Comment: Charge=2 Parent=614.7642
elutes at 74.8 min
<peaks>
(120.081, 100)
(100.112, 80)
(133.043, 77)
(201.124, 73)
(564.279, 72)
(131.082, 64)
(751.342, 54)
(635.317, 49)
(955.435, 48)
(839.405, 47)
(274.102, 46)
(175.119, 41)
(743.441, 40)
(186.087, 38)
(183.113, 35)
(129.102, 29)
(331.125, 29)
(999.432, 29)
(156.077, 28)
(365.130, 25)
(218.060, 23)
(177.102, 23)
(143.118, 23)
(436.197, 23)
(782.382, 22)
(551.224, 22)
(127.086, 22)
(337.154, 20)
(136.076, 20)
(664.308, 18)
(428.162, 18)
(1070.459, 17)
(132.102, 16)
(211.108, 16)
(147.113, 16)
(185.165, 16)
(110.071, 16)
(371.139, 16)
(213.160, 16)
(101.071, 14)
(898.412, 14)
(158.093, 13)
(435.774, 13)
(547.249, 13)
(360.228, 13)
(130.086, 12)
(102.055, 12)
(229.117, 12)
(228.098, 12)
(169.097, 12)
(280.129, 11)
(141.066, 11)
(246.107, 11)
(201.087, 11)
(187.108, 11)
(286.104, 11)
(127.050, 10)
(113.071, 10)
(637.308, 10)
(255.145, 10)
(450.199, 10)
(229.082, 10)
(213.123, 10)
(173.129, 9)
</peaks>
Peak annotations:
immonium F 120.081
a1 131.082
immonium C(cam) 133.043
y1-NH3 158.093
y1 175.119
a2 246.107
b2 274.102
b3 331.125
y3 436.197
y4 551.224
y5 664.308
y6 751.342
y7 898.412
y8 955.435
y9 1070.459
Potential peptides:
- (cam)-TDGFSLDTC(cam)R (more likely than not, 80%)
Precursor neutral mass: 1227.514 Da

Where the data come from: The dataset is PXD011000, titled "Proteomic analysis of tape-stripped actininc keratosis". The sample is from Homo sapiens. Conditions of this sample: material: skin stratum corneum (tape strip); clinical group: actinic keratosis lesion. enzyme=trypsin. Fragmentation: HCD; instrument: Q Exactive.